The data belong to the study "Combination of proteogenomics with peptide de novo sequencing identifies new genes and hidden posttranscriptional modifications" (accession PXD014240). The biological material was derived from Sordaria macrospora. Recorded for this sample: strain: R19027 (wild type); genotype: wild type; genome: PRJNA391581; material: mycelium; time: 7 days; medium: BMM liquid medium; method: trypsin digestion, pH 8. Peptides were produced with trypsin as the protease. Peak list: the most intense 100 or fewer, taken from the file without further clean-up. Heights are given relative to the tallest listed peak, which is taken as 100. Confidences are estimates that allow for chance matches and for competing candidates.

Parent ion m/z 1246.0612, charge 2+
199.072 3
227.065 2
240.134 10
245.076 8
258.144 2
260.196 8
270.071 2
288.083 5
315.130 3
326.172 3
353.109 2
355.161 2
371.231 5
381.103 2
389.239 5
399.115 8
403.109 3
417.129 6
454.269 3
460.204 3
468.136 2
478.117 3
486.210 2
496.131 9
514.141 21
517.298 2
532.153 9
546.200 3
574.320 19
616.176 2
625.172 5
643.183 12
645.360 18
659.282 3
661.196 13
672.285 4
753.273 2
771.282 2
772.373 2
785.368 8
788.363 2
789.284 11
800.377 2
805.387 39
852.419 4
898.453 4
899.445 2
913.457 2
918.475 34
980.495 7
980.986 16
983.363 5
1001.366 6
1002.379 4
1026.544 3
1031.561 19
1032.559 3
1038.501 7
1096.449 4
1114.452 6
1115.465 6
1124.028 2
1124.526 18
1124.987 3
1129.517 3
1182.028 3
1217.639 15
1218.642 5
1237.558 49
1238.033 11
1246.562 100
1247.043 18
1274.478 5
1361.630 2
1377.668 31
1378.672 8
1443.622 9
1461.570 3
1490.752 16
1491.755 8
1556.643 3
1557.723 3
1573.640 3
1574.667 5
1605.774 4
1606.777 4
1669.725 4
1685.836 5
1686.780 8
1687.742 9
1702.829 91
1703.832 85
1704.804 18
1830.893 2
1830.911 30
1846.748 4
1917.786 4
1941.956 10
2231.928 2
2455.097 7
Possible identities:
#1 EDGDDEKPDIC[+57.0215]WLLC[+57.0215]AGQELK (99%)
PTMs: carbamidomethylation on C11 and carbamidomethylation on C15
Calculated monoisotopic mass: 2490.1043 Da
Bond coverage: 17 of 20
Source protein: Uncharacterized protein (SMACR_05197, A0A8S8ZSJ1)
Protein positions: 73-93
Species: Sordaria macrospora
Specificity: one end was not made by the enzyme
Stretches of unproven order: E1-D2, G3-D4, L20-K21
What each peak is: 227.065 is b2-H2O, 240.134 is internal-EK-H2O, 245.076 is b2, 258.144 is internal-EK, 260.196 is y2, 288.083 is internal-DGD, 315.130 is internal-GQE, 326.172 is internal-PDI, 371.231 is y3-H2O, 389.239 is y3, 399.115 is b4-H2O, 403.109 is internal-DGDD, 417.129 is b4, 454.269 is internal-KPDI, 460.204 is internal-IC[+57.0215]W, 514.141 is b5-H2O, 517.298 is y4, 532.153 is b5, 574.320 is y5, 643.183 is b6-H2O, 645.360 is y6, 661.196 is b6, 672.285 is internal-PDIC[+57.0215]W, 771.282 is b7-H2O, 785.368 is internal-PDIC[+57.0215]WL, 788.363 is y7-NH3, 789.284 is b7, 805.387 is y7, 918.475 is y8, 980.495 is y16 2+, 983.363 is b9-H2O, 1001.366 is b9, 1002.379 is b9 iso1, 1031.561 is y9, 1032.559 is y9 iso1, 1096.449 is b10-H2O, 1114.452 is b10, 1115.465 is b10 iso1, 1124.028 is y19 2+, 1217.639 is y10, 1218.642 is y10 iso1, 1237.558 is precursor-NH3 2+, 1274.478 is b11, 1377.668 is y11, 1378.672 is y11 iso1, 1490.752 is y12, 1491.755 is y12 iso1, 1556.643 is b13-NH3, 1573.640 is b13, 1605.774 is y13, 1606.777 is y13 iso1, 1669.725 is b14-NH3, 1702.829 is y14, 1703.832 is y14 iso1, 1830.911 is y15, 1846.748 is b15, 1917.786 is b16, 1941.956 is y16-H2O, 2231.928 is b19